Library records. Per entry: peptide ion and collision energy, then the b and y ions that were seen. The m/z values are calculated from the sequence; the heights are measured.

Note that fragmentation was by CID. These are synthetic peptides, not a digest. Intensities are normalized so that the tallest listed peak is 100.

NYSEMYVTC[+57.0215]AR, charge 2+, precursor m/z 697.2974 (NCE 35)
246.156   6 "y2";
278.114   19 "b2";
365.146   5 "b3";
406.187   35 "y3";
494.188   10 "b4";
507.234   94 "y4";
606.303   54 "y5";
625.229   20 "b5";
640.276   17 "y10^2";
769.366   62 "y6";
788.292   25 "b6";
887.360   49 "b7";
900.407   47 "y7";
988.408   22 "b8";
1029.449   29 "y8";
1116.481   100 "y9";
1148.439   9 "b9";
1219.476   16 "b10"

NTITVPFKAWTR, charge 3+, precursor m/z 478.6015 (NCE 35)
216.098   10 "b2";
329.182   6 "b3";
453.253   12 "y7^2";
462.246   2 "y3";
502.787   4 "y8^2";
533.283   3 "y4";
553.311   66 "y9^2";
609.853   100 "y10^2";
660.377   2 "y11^2";
661.378   4 "y5"

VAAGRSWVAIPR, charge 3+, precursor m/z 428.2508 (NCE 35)
171.113   12 "b2";
175.119   3 "y1";
242.150   2 "b3";
271.656   1 "b6^2";
272.172   6 "y2";
278.184   2 "y5^2";
364.696   5 "b7^2";
371.224   5 "y6^2";
385.256   8 "y3";
414.230   11 "b8^2";
449.748   3 "b9^2";
455.272   2 "b5";
456.293   17 "y4";
492.791   3 "y8^2";
506.290   2 "b10^2";
521.301   10 "y9^2";
542.305   2 "b6";
555.361   5 "y5";
556.820   100 "y10^2";
592.338   26 "y11^2";
728.384   4 "b7"

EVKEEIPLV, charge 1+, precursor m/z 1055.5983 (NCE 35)
328.223   2 "y3";
357.213   2 "b3";
441.307   2 "y4";
486.256   4 "b4";
615.298   9 "b5";
728.383   100 "b6";
825.435   3 "b7";
827.487   6 "y7";
926.556   3 "y8";
938.519   15 "b8"

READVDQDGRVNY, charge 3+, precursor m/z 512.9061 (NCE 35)
182.081   7 "y1";
286.151   2 "b2";
296.124   6 "y2";
343.659   7 "b6^2";
362.175   2 "y6^2";
395.193   6 "y3";
407.688   10 "b7^2";
426.204   12 "y7^2";
465.202   17 "b8^2";
472.215   6 "b4";
483.717   3 "y8^2";
493.712   2 "b9^2";
571.283   22 "b5";
608.315   12 "y5";
621.297   29 "b11^2";
678.319   100 "b12^2";
686.310   10 "b6";
723.342   14 "y6";
851.401   1 "y7"

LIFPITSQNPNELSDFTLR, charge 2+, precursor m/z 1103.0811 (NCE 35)
389.251   2 "y3";
536.319   6 "y4";
584.381   2 "b5";
651.346   4 "y5";
685.428   3 "b6";
738.378   13 "y6";
772.460   2 "b7";
811.394   3 "y14^2";
851.462   9 "y7";
900.519   6 "b8";
916.463   100 "y16^2";
980.505   4 "y8";
989.997   75 "y17^2";
1014.562   12 "b9";
1094.548   2 "y9";
1191.600   36 "y10";
1225.658   1 "b11";
1305.643   22 "y11";
1354.700   4 "b12";
1433.702   6 "y12";
1467.784   4 "b13";
1520.734   12 "y13";
1554.816   1 "b14";
1621.782   11 "y14";
1669.843   1 "b15";
1816.912   2 "b16";
1831.918   5 "y16"

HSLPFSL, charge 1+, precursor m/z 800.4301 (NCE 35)
225.098   5 "b2";
338.182   51 "b3";
366.202   4 "y3";
435.235   1 "b4";
463.255   100 "y4";
576.339   74 "y5";
582.303   22 "b5";
663.371   5 "y6";
669.336   36 "b6"

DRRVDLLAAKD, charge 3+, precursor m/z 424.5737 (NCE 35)
134.045   2 "y1";
262.140   4 "y2";
264.156   6 "b4^2";
272.135   2 "b2";
321.670   35 "b5^2";
333.177   2 "y3";
378.212   4 "b6^2";
404.214   6 "y4";
434.754   6 "b7^2";
470.272   43 "b8^2";
500.793   1 "y9^2";
505.791   100 "b9^2";
517.298   2 "y5";
527.305   1 "b4";
569.838   20 "b10^2";
578.844   2 "y10^2";
630.382   10 "y6"